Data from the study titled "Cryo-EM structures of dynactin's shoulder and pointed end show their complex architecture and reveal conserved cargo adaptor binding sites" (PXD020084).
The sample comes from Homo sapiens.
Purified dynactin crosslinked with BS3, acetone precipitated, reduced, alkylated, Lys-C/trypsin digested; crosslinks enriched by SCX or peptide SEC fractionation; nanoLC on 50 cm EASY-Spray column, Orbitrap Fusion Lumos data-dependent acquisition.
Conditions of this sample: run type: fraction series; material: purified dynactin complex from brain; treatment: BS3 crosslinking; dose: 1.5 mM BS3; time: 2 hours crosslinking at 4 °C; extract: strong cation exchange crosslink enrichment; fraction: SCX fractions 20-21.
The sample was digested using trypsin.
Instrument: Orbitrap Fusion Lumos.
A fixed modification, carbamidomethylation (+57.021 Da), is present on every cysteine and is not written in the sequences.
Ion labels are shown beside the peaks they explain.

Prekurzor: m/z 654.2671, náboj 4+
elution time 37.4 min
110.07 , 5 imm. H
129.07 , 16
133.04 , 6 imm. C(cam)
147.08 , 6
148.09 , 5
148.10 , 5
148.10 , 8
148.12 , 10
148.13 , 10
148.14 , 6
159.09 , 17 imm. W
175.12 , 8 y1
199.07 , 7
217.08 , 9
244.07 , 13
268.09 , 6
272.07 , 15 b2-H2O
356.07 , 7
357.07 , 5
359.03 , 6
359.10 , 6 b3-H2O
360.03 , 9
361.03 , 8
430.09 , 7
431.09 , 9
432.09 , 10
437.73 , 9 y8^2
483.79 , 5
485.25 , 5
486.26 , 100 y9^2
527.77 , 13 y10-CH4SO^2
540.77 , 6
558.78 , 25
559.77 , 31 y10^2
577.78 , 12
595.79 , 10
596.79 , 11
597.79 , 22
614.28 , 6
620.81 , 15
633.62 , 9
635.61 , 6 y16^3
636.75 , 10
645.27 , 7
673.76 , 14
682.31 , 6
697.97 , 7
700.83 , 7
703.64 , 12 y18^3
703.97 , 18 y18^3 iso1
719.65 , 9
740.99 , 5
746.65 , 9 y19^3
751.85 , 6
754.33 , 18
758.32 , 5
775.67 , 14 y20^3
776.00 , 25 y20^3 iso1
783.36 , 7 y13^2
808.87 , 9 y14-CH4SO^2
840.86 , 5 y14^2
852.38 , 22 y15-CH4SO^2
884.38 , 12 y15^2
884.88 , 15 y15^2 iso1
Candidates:
#1 ECSEFGHSDTCWM[Oxidation]PGQSSPSRR	confident
Molecular formula: C105H156N34O39S3
Monoisotopic mass: 2613.0431 Da
Explained intensity: 49%
Source protein: Isoform 2 of Protocadherin-1 (PCDH1, Q08174-2)
Position in protein: 1123-1144
Species: Homo sapiens
Neutral mass: 2613.039 Da
Order taken from the database: E1-C2, F5-G6, T10-W12, G15-R21